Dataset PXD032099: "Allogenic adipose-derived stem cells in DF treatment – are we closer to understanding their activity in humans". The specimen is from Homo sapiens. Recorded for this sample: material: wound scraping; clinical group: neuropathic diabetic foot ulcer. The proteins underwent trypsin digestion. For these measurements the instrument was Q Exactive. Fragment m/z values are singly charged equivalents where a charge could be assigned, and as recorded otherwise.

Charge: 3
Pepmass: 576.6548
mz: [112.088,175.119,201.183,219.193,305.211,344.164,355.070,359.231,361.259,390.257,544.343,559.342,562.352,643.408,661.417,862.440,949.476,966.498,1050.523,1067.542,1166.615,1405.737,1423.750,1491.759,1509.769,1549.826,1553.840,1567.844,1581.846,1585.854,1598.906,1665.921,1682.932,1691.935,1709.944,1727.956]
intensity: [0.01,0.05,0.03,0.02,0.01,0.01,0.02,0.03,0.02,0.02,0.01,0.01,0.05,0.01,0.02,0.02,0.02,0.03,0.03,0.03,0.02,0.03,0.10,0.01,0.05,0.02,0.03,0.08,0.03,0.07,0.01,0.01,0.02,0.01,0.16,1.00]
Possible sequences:
1) EK(+304.21)VTSGSTTTTRR	highly likely
Monoisotopic mass: 1726.9480 Da | Precursor mass error: -3.2 ppm | Cleavages seen: 5 of 12
Peak labels:
175.119 → y1+
966.498 → y9+
1067.542 → y10+
1166.615 → y11+
1598.906 → y12+
562.352 → b2+
661.417 → b3+
1553.840 → b12+
862.440 → y8-NH3+
949.476 → y9-NH3+
1050.523 → y10-NH3+
544.343 → b2-H2O+
643.408 → b3-H2O+
1727.956 → precursor+
112.088 → immonium R-NH3
305.211 → whole tag